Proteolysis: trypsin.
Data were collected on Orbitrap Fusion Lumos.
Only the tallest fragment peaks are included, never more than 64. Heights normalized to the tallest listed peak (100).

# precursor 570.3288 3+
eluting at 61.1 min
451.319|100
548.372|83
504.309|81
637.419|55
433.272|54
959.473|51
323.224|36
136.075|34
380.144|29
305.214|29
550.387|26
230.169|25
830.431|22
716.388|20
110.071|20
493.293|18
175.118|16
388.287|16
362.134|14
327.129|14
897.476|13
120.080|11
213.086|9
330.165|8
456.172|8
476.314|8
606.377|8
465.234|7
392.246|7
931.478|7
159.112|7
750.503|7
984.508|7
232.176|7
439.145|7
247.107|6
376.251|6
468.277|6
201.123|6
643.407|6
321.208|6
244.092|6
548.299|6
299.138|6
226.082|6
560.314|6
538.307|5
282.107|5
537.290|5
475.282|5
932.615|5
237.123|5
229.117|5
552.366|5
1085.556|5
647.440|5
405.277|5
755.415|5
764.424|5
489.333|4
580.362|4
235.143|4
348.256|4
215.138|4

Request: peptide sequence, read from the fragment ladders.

With a charge of 3+, the precursor at m/z 570.3288 amounts to 1707.965 Da as a neutral molecule.

For the y series, read from the C-terminus and start from water plus a proton (19.018):
y1 451.319: +432.301 = K(+304.21)
y2 550.387: +99.068 = V
y3 637.419: +87.032 = S
y4 750.503: +113.084 = L/I
From the final y ion to the full peptide (MH+): 958.47 = unidentified residues

The b-ion series, read from the N-terminus, with a start of 1.007 (one proton):
b1 433.272: +432.265 = Q with the terminal +304.21
b2 504.309: +71.037 = A
b4 716.388: +212.079 = a gap (could be D + P, in either order)
b5 830.431: +114.043 = N
b6 959.473: +129.042 = E

Reading, N- to C-terminus: [TMTpro]-QA<gap 212.079>NELSVK[TMTpro] (unresolved stretches are given as masses). Read L as L or I.

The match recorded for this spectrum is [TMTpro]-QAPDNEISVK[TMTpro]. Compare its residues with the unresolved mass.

PD weighs 212.080, for the gap of 212.079.
The peptide's calculated mass is 1707.965 Da.

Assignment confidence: very high
Peak assignments: 451.319 (y1); 504.309 (b2); 637.419 (y3); 433.272 (b1); 959.473 (b6); 305.214 (whole tag); 550.387 (y2); 830.431 (b5); 716.388 (b4); 327.129 (internal PDN); 213.086 (internal PD); 330.165 (internal EIS); 456.172 (internal PDNE); 476.314 (a2); 931.478 (a6); 750.503 (y4); 201.123 (internal IS); 244.092 (internal NE); 226.082 (internal NE-H2O); 405.277 (a1)